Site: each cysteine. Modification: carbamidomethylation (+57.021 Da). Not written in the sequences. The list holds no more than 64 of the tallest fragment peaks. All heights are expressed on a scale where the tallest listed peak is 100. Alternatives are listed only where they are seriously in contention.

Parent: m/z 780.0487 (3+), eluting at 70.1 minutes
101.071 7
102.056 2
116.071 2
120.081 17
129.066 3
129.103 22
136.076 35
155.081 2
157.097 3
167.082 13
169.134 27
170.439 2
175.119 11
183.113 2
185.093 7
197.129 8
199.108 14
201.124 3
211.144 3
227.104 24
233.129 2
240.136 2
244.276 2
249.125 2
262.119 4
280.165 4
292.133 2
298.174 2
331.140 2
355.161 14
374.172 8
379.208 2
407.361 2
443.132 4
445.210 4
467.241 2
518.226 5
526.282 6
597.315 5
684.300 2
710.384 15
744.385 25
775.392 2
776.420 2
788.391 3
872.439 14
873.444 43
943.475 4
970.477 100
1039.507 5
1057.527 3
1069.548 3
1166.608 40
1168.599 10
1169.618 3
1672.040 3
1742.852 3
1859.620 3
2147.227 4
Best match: NFSYIDLEGDLQAPSIEEAAR, 0.90
Monoisotopic mass: 2337.1125 Da
Mass error: +5.0 ppm
Explained intensity: 25%
Observed mass: 2337.124 Da
Residues whose order the peaks leave open: N1-F2, S3-Q12, S15-A20
Assignments:
mz,ion
101.071,imm(Q)
102.056,imm(E)
120.081,imm(F)
136.076,imm(Y)
175.119,y1
262.119,b2
280.165,PSI-H2O internal
298.174,PSI internal
331.140,b3-H2O
775.392,y7
872.439,y8
943.475,y9
1166.608,y11-H2O
Looks chimeric with: GAVKPEQYPSLPVPEFAFFGR [z=3] - b2 129.066, y3 379.208, y5 597.315, b7 710.384, y6 744.385, b8 873.444, y8 970.477, b10 1057.527, y9 1069.548

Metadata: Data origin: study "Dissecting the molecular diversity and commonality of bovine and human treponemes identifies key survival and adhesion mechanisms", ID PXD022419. Recorded for this sample: material: cell pellet. Protease for the digest: trypsin. Tandem mass spectra were obtained on Q Exactive.